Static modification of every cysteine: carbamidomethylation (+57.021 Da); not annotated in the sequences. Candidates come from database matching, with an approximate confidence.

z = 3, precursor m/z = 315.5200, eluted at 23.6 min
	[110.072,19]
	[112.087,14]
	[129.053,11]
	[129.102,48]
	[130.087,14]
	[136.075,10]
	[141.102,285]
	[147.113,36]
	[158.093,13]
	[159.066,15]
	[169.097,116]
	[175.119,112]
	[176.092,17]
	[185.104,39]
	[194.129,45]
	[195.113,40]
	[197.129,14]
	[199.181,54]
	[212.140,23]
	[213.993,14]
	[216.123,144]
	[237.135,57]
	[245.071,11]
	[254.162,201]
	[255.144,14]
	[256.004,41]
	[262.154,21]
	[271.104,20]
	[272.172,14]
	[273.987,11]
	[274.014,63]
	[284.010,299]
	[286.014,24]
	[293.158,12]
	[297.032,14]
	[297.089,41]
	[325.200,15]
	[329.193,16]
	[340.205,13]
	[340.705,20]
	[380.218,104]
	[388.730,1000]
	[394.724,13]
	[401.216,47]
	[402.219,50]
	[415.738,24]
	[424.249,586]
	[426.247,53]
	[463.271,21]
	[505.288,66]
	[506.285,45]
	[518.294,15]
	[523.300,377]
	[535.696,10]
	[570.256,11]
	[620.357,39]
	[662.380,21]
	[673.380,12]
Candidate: PAPRPPGPR [very strong]
Modifications: none
Elemental formula: C42H69N15O10
Error: +3.2 ppm
Explained intensity: 70%
Cleavages seen: 8 of 8
Protein match: Protein sel-1 homolog 1 (SEL1L, Q9UBV2)
Residues: 770-778
Measured neutral mass: 943.538 Da
Order not fixed by the main ion series: none
Peak assignments: y1 175.119; y2 272.172; y3 329.193; y4 426.247; y5 523.300; y5 2+ 262.154; y6 2+ 340.205; y7 2+ 388.730; y8 2+ 424.249; b2 169.097; b7 673.380; y1-NH3 158.093; y2-H2O 254.162; y2-NH3 255.144; y6-NH3 662.380; y7-NH3 2+ 380.218; y8-NH3 2+ 415.738; a2 141.102; int PP 195.113; int APR 325.200; int PRPPG 505.288; imm(R-NH3) 112.087

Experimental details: The origin of the sample is Homo sapiens. Fragmentation technique: HCD.